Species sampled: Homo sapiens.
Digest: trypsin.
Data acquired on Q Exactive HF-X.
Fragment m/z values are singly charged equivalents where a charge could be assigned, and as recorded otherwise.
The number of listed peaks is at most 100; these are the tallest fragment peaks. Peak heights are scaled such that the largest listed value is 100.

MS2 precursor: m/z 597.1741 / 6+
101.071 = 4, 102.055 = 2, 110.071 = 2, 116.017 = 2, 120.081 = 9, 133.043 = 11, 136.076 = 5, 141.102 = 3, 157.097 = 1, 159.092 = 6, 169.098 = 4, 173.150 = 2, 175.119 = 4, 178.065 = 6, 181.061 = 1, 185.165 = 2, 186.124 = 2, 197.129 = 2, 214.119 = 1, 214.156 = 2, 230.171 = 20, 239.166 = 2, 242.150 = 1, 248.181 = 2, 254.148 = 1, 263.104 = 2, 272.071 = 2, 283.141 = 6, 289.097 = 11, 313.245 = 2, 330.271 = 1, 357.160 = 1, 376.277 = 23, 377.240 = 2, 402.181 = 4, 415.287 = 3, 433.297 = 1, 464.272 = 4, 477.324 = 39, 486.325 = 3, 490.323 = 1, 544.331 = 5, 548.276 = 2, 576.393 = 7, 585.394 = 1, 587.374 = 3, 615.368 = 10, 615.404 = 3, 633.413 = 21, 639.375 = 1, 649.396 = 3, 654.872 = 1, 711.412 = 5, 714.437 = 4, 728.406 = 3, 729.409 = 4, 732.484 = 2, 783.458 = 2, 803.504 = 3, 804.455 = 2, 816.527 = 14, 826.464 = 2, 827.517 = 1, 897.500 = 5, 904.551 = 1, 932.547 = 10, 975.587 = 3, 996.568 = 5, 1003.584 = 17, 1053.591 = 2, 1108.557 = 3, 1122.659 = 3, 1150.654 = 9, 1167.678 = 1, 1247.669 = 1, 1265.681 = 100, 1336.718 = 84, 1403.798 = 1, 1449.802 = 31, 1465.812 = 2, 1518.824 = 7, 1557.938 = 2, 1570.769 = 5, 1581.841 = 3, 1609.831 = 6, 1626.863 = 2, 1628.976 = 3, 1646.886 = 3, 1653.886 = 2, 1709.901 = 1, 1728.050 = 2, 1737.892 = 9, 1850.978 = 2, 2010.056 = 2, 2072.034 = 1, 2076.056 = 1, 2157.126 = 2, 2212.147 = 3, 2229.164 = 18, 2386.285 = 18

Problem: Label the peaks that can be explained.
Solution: 376.277: y1; 477.324: y2; 239.166: y2²⁺; 576.393: y3; 633.413: y4; 732.484: y5; 1557.938: y11; 1628.976: y12; 1728.050: y13; 803.504: b3; 932.547: b4; 1003.584: b5; 1150.654: b6; 1265.681: b7; 1336.718: b8; 1449.802: b9; 1609.831: b10; 1737.892: b11; 1850.978: b12; 615.404: y4-H2O; 1247.669: b7-H2O; 904.551: a4; 975.587: a5; 1122.659: a6; 1581.841: a10; 1709.901: a11; 141.102: int. PA-CO; 157.097: int. VG; 169.098: int. PA; 186.124: int. NV-CO; 214.119: int. NV; 214.156: int. QL-CO; 242.150: int. QL; 263.104: int. FD; 283.141: int. PAN; 289.097: int. C(cam)Q; 402.181: int. IC(cam)Q; 415.287: int. GK(tmt); 486.325: int. AGK(tmt); 544.331: int. GK(tmt)E; 585.394: int. VAGK(tmt); 615.368: int. AGK(tmt)E; 101.071: immonium Q; 102.055: immonium E; 120.081: immonium F; 133.043: immonium C(cam); 230.171: cleaved tag

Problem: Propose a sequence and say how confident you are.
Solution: {"(tmt)-SK(tmt)EEAFDAIC(cam)QLVAGK(tmt)EPANVGVTK(tmt)": "firm, 99%"}

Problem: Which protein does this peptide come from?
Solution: Tubulin polymerization-promoting protein family member 3 (TPPP3, Q9BW30), residues 91 to 115.

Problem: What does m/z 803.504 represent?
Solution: The peak at m/z 803.504 belongs to b3, i.e. the first 3 residues (SKE), charge 1+.

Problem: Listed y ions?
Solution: y1, y2, y3, y4, y5, y11, y12 and y13.